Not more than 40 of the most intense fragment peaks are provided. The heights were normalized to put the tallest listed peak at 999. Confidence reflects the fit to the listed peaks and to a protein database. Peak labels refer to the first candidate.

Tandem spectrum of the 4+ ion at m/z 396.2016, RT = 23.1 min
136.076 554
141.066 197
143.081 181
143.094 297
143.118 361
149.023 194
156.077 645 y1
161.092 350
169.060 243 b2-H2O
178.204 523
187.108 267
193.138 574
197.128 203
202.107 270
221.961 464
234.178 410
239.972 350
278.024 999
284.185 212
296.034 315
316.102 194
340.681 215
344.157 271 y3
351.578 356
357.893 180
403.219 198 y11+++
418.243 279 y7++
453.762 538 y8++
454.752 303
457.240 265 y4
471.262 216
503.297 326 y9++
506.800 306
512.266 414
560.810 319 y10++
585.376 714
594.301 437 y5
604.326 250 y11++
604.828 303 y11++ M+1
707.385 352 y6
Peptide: EGSTSDVAKIHLSTH (very strong)
PTMs: none
Precursor error: -1.4 ppm
Matched intensity: 32%
Bond coverage: 10 of 14
Source protein: Peptidase M6-like domain-containing protein (LOC112290453, A0A7I4AJ60)

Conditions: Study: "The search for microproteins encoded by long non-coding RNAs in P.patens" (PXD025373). The sample was taken from Physcomitrium patens. No enzymatic digestion preceded the measurement of these peptides. The instrument was Q Exactive HF, and the fragmentation method was HCD.